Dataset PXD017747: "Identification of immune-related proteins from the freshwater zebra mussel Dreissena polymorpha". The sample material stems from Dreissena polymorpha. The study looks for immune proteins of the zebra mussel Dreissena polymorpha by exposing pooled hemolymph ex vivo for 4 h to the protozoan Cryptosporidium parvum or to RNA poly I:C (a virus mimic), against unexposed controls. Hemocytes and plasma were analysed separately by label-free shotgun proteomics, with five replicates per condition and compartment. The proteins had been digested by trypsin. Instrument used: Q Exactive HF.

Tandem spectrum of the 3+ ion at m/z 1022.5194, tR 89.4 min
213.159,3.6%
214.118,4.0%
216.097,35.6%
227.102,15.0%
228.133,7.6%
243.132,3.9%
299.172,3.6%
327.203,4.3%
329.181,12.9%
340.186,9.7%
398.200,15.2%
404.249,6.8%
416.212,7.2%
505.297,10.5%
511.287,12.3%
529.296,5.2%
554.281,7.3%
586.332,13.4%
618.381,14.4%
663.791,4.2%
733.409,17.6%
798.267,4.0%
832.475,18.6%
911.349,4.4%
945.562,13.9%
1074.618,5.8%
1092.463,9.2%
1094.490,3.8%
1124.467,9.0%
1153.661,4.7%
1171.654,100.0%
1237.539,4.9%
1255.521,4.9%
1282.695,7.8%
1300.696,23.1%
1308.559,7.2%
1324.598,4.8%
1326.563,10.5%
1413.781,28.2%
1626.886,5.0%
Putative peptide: SQISISNC[Carbamidomethyl]SDYALNVLEPEIVDLTGSLK, probability 99%
Mods: carbamidomethylation on C8
Calculated monoisotopic mass: 3064.5274 Da
Mass error: +2.9 ppm
Explained intensity: 91%
Cleavages seen: 17 of 27
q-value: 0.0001
Stretches of unproven order: S1-Q2, S6-D10, N14-V15, P18-E19, G25-K28
Peak annotations:
213.159,3.6% [internal VL]
214.118,4.0% [internal NV]
216.097,35.6% [b2+]
227.102,15.0% [internal EP]
228.133,7.6% [internal LN]
243.132,3.9% [internal LE]
299.172,3.6% [internal ALN]
327.203,4.3% [internal LNV]
329.181,12.9% [b3+]
340.186,9.7% [internal LEP]
398.200,15.2% [b4-H2O+]
404.249,6.8% [y4+]
416.212,7.2% [b4+]
505.297,10.5% [y5+]
511.287,12.3% [b5-H2O+]
529.296,5.2% [b5+]
554.281,7.3% [internal PEIVD]
586.332,13.4% [y11++]
618.381,14.4% [y6+]
663.791,4.2% [?]
733.409,17.6% [y7+]
798.267,4.0% [?]
832.475,18.6% [y8+]
911.349,4.4% [?]
945.562,13.9% [y9+]
1074.618,5.8% [?]
1092.463,9.2% [b10+]
1094.490,3.8% [?]
1124.467,9.0% [?]
1153.661,4.7% [?]
1171.654,100.0% [y11+]
1237.539,4.9% [?]
1255.521,4.9% [b11+]
1282.695,7.8% [y12-H2O+]
1300.696,23.1% [y12+]
1308.559,7.2% [b12-H2O+]
1324.598,4.8% [?]
1326.563,10.5% [b12+]
1413.781,28.2% [y13+]
1626.886,5.0% [y15+]